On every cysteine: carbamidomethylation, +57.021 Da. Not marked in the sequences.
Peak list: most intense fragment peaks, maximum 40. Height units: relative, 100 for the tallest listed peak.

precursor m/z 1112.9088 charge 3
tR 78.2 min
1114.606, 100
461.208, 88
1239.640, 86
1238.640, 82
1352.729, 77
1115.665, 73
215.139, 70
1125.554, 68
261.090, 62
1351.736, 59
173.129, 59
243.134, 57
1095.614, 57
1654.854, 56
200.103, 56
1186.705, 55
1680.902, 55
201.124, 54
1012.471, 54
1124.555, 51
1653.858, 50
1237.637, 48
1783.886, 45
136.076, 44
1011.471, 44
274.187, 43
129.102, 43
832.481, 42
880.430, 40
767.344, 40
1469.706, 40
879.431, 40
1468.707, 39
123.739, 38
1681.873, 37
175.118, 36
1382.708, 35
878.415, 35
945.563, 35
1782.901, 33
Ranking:
  SIMEIPVWHDDQQGTAGATLAGLITALEITGK [60%]
Neutral mass: 3335.705 Da
Peak identities: 129.102 -> y1-H2O+ | 173.129 -> a2+ | 201.124 -> b2+ | 461.208 -> b4+ | 832.481 -> y8+ | 945.563 -> y9+ | 1115.665 -> y11+ | 1186.705 -> y12+

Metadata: The sample: organism: Metallosphaera javensis; material: whole cells; treatment: none (host monoculture). Proteins were cut into peptides with trypsin. Acquired on Orbitrap Exploris 480 with HCD.